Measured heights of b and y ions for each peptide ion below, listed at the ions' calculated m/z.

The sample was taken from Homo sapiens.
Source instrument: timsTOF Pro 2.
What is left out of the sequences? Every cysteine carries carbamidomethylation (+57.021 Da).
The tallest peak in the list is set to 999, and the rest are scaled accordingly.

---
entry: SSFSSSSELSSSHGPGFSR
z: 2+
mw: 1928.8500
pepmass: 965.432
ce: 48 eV
MZ: [409.219, 563.294, 844.406, 931.438, 1018.470, 1310.550]
intensity: [999, 252, 648, 412, 541, 473]
ion: ["y3", "y5", "y8", "y9", "y10", "b13"]

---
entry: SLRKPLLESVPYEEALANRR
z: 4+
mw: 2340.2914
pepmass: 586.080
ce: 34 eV
MZ: [348.232, 350.714, 357.224, 445.263, 469.295, 479.757, 485.319, 512.811, 516.300, 561.289, 562.345, 582.372, 609.815, 659.349, 695.456, 700.421, 702.865, 767.386, 808.540, 823.928, 829.464, 937.583, 958.506, 1024.615, 1121.570, 1123.683, 1404.723]
intensity: [819, 237, 364, 221, 340, 491, 270, 385, 201, 356, 74, 188, 999, 397, 246, 123, 573, 426, 237, 450, 262, 180, 258, 356, 160, 78, 37]
ion: ["b6^2", "y6^2", "b3", "y3", "b8^2", "y8^2", "b4", "b9^2", "y4", "y9^2", "b10^2", "b5", "y10^2", "y11^2", "b6", "y6", "y12^2", "y13^2", "b7", "y14^2", "y7", "b8", "y8", "b9", "y9", "b10", "y12"]

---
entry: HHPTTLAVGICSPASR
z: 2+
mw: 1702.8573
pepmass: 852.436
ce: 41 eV
MZ: [275.125, 473.226, 517.273, 687.357, 914.484, 946.477, 1017.515, 1027.568, 1332.694, 1429.747]
intensity: [999, 523, 254, 349, 317, 309, 452, 396, 412, 714]
ion: ["b2", "b4", "y5", "b6", "b9", "y9", "y10", "b10", "y13", "y14"]

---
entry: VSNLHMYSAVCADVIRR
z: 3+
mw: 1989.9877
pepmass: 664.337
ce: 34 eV
MZ: [272.190, 301.151, 414.235, 444.304, 445.237, 494.771, 543.373, 551.294, 573.806, 655.338, 682.334, 720.858, 774.353, 789.387, 845.397, 845.929, 889.467, 908.945, 932.429, 946.467, 1003.467, 1448.630]
intensity: [776, 579, 585, 153, 452, 936, 388, 516, 903, 999, 662, 929, 344, 496, 235, 865, 420, 312, 337, 694, 325, 248]
ion: ["y4^2", "b3", "b4", "y3", "y7^2", "y8^2", "y4", "b5", "y10^2", "y11^2", "b6", "y12^2", "b14^2", "y13^2", "b7", "y14^2", "y7", "b16^2", "b8", "y16^2", "b9", "b13"]

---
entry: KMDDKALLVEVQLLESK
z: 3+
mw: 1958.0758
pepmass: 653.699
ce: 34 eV
MZ: [363.187, 375.170, 401.710, 476.271, 572.308, 589.356, 618.292, 621.842, 685.871, 689.329, 717.414, 742.413, 802.413, 816.483, 850.477, 915.497, 915.998, 945.525, 1044.594, 1157.678, 1242.676, 1270.762]
intensity: [391, 608, 901, 454, 524, 566, 426, 559, 685, 384, 999, 664, 328, 622, 140, 230, 454, 314, 224, 133, 391, 168]
ion: ["y3", "b3", "b7^2", "y4", "b10^2", "y5", "b5", "b11^2", "b12^2", "b6", "y6", "b13^2", "b7", "y7", "y15^2", "b8", "y16^2", "y8", "y9", "y10", "b11", "y11"]

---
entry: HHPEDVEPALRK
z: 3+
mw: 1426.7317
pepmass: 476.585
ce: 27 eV
MZ: [275.125, 292.698, 308.627, 358.162, 406.753, 416.298, 422.683, 487.335, 577.314, 584.388, 616.247, 645.844, 713.430, 715.316, 812.499, 844.358, 927.526, 1056.568]
intensity: [215, 274, 283, 267, 418, 191, 307, 489, 415, 999, 590, 298, 440, 473, 114, 326, 181, 123]
ion: ["b2", "y5^2", "b5^2", "b6^2", "y7^2", "y3", "b7^2", "y4", "y10^2", "y5", "b5", "y11^2", "y6", "b6", "y7", "b7", "y8", "y9"]

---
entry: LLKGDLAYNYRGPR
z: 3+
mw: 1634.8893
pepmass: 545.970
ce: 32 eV
MZ: [329.193, 498.754, 555.296, 612.810, 641.320, 648.358, 682.870, 705.368, 761.910, 762.401, 996.501, 1109.585]
intensity: [340, 583, 295, 544, 833, 403, 544, 999, 634, 506, 160, 493]
ion: ["y3", "y8^2", "y9^2", "y10^2", "y11^2", "y5", "b12^2", "y12^2", "y13^2", "y6", "y8", "y9"]

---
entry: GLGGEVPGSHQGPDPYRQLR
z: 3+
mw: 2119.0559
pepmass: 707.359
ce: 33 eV
MZ: [414.198, 416.743, 513.267, 572.363, 610.320, 727.368, 755.879, 804.406, 832.479, 853.940, 918.461, 946.972, 975.482, 1019.490, 1288.592]
intensity: [254, 236, 509, 194, 148, 342, 224, 999, 248, 230, 230, 227, 300, 67, 112]
ion: ["b5", "y6^2", "b6", "y4", "b7", "y12^2", "y13^2", "y14^2", "y6", "y15^2", "y16^2", "y17^2", "y18^2", "b11", "b14"]

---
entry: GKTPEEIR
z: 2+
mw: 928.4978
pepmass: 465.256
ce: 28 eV
MZ: [287.171, 288.203, 384.224, 417.246, 513.267, 546.288, 643.341, 744.389, 755.393]
intensity: [284, 162, 137, 215, 140, 267, 999, 470, 162]
ion: ["b3", "y2", "b4", "y3", "b5", "y4", "y5", "y6", "b7"]

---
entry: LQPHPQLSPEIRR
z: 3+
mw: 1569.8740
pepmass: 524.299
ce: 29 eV
MZ: [242.150, 335.703, 379.219, 444.304, 499.791, 548.317, 573.314, 573.347, 616.847, 665.373, 670.399, 698.888, 729.402, 757.432, 814.457, 870.516, 998.574, 1095.627]
intensity: [320, 312, 330, 175, 501, 999, 175, 290, 405, 691, 119, 290, 267, 238, 401, 152, 193, 74]
ion: ["b2", "y5^2", "y6^2", "y3", "y8^2", "y9^2", "b5", "y4", "y10^2", "y11^2", "y5", "b12^2", "y12^2", "y6", "b7", "y7", "y8", "y9"]

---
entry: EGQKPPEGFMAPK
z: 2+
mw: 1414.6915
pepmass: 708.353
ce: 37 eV
MZ: [244.166, 315.130, 443.225, 876.428, 970.463, 973.481, 1101.503, 1172.541]
intensity: [961, 999, 887, 524, 687, 524, 250, 599]
ion: ["y2", "b3", "b4", "y8", "b9", "y9", "b10", "b11"]

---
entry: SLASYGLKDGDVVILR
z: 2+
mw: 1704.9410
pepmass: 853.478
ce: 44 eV
MZ: [272.160, 500.355, 599.424, 692.361, 771.472, 820.456, 886.499, 935.483, 1014.594, 1107.532, 1127.678, 1184.700, 1347.763, 1434.795]
intensity: [986, 237, 907, 855, 880, 276, 907, 999, 710, 880, 710, 592, 697, 513]
ion: ["b3", "y4", "y5", "b7", "y7", "b8", "y8", "b9", "y9", "b11", "y10", "y11", "y12", "y13"]

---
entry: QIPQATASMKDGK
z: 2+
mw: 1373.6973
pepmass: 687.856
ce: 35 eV
MZ: [204.134, 319.161, 447.256, 538.298, 578.297, 639.346, 665.329, 736.366, 837.413, 908.451, 1036.509, 1133.562, 1171.578, 1228.599]
intensity: [430, 145, 59, 483, 263, 220, 279, 247, 660, 521, 140, 999, 269, 274]
ion: ["y2", "y3", "y4", "b5", "y5", "b6", "y6", "y7", "y8", "y9", "y10", "y11", "b11", "b12"]

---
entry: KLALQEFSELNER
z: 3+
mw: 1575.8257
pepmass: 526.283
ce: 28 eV
MZ: [304.162, 313.223, 374.185, 418.204, 426.307, 523.779, 531.289, 554.366, 660.331, 683.409, 747.363, 830.477, 894.432, 917.509, 1023.474, 1046.552, 1151.533, 1159.636]
intensity: [389, 317, 999, 507, 983, 761, 650, 523, 547, 753, 468, 143, 507, 531, 293, 531, 325, 468]
ion: ["y2", "b3", "y6^2", "y3", "b4", "b9^2", "y4", "b5", "y5", "b6", "y6", "b7", "y7", "b8", "y8", "b9", "y9", "b10"]